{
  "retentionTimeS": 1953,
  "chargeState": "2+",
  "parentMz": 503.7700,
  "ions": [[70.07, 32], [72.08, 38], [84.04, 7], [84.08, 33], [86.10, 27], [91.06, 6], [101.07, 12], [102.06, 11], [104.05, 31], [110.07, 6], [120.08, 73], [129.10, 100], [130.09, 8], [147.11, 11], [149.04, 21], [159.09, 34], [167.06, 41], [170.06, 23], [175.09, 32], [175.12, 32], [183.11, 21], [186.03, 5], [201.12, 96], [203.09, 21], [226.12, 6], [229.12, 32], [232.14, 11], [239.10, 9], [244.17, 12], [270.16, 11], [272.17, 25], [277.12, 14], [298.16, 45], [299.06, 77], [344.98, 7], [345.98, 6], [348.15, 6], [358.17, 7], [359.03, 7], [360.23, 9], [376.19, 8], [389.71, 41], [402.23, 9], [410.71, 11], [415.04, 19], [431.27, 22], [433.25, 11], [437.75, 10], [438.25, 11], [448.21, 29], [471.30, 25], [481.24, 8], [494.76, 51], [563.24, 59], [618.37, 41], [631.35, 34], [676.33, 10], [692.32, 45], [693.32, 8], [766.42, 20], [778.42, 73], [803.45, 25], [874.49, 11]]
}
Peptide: EVFEAAKGR (confident, 99%)
Modified residues: none
Molecular formula: C44H71N13O14
Theoretical neutral mass: 1005.5243 Da
Error: +1.1 ppm
Matched intensity: 34%
Bonds covered: 6 of 8
Observed mass: 1005.525 Da
Order not fixed by the main ion series: E1-V2, E4-A5
Peaks accounted for:
y1	175.12
y2	232.14
y3	360.23
y4	431.27
y6	631.35
y7	778.42
y7++	389.71
b2	229.12
b3	376.19
b3-H2O	358.17
a1	102.06
a2	201.12
internal FEA	348.15
immonium V	72.08
immonium E-H2O	84.04
immonium K-NH3	84.08
immonium F	120.08

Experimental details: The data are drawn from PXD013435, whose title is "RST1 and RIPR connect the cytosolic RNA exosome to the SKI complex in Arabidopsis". The analysed material came from Arabidopsis thaliana. Recorded for this sample: strain: Col-0; material: flower buds. Protein cleavage by trypsin. What were the spectra measured on? Q Exactive.